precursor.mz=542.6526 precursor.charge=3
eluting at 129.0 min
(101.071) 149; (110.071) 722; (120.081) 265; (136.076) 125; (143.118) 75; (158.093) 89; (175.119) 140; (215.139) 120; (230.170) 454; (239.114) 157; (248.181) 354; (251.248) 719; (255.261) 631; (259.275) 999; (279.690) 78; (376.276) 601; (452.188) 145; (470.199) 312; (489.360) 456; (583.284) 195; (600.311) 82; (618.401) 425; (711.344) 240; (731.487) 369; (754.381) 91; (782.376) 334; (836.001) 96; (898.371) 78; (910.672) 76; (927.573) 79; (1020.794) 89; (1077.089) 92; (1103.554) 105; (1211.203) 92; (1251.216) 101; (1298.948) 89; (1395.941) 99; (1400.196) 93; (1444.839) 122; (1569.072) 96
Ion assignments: 376.276 y1 +K[+229.1629], 489.360 y2 +L, 618.401 y3 +E, 731.487 y4 +L, 239.114 b2 +HT, 470.199 b5 +SGS, 583.284 b6 +L, 711.344 b7 +Q, 782.376 b8 +A, 452.188 b5-18, 754.381 a8, 101.071 Imm-Q, 110.071 Imm-H, 230.170 intact tag
Potential peptides:
- HTSGSLQAILELK[+229.1629] (99%)
Formula: C69[13C]4H125N18[15N]O22 | Monoisotopic mass: 1624.9351 Da | Mass error: +0.5 ppm | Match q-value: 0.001 | Precursor neutral mass: 1624.936 Da | Stretches of unproven order: H1-T2, S3-S5

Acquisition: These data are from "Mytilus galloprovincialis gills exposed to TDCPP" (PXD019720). The sample originates from Mytilus galloprovincialis. Mediterranean mussels were exposed for 7 and 28 days to seawater (control), an acetone solvent control, or 10 µg/L of the flame retardant TDCPP, and their gill proteomes were compared. Gill protein pools from the six treatments were labelled with TMT 6-plex, with one pool per treatment in each of three multiplexed experiments. Each experiment was split into eight high-pH reversed-phase fractions. Sample conditions: run type: fraction series; material: gills; mixed conditions: control, solvent control (acetone) and TDCPP 10 µg/L at 7 and 28 days; extract: high pH reversed-phase peptide fraction; fraction: fraction 7. Protein cleavage by trypsin. Instrument for these spectra: LTQ Orbitrap Elite.